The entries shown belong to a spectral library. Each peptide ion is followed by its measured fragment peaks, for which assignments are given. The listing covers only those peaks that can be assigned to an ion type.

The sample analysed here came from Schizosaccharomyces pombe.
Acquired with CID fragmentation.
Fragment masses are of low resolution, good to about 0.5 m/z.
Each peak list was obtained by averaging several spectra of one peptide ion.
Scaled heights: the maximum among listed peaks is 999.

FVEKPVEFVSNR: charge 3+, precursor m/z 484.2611
- 219.20 (172) a2,
- 247.10 (134) b2,
- 289.20 (31) y2,
- 311.70 (118) y5²⁺,
- 376.20 (554) y3 or b3,
- 415.40 (114) b7²⁺,
- 475.20 (406) y4,
- 476.10 (65) y4 iso1,
- 504.30 (26) b4,
- 538.30 (192) y9²⁺ or b9²⁺,
- 581.90 (29) b10²⁺,
- 594.00 (372) y10-H2O²⁺,
- 603.00 (999) y10²⁺,
- 622.30 (203) y5,
- 623.40 (57) y5 iso1,
- 652.60 (86) y11²⁺,
- 700.40 (45) b6,
- 829.40 (172) b7,
- 830.50 (65) b7 iso1,
- 947.50 (51) y8,
- 948.50 (26) y8 iso1,
- 976.50 (112) b8,
- 977.50 (56) b8 iso1
ID confidence: 99%

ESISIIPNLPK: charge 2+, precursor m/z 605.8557
- 244.20 (82) y2,
- 498.00 (59) y9²⁺,
- 512.30 (268) b5-H2O,
- 530.30 (96) b5,
- 568.40 (999) y5,
- 569.30 (155) y5 iso1,
- 596.50 (434) prec-H2O²⁺,
- 625.30 (377) b6-H2O,
- 643.30 (99) b6,
- 681.40 (802) y6,
- 682.50 (108) y6 iso1,
- 740.30 (113) b7,
- 794.50 (184) y7,
- 795.60 (54) y7 iso1,
- 881.60 (219) y8,
- 882.60 (63) y8 iso1,
- 949.50 (107) b9-H2O,
- 967.60 (115) b9,
- 968.70 (67) b9 iso1
ID confidence: 99%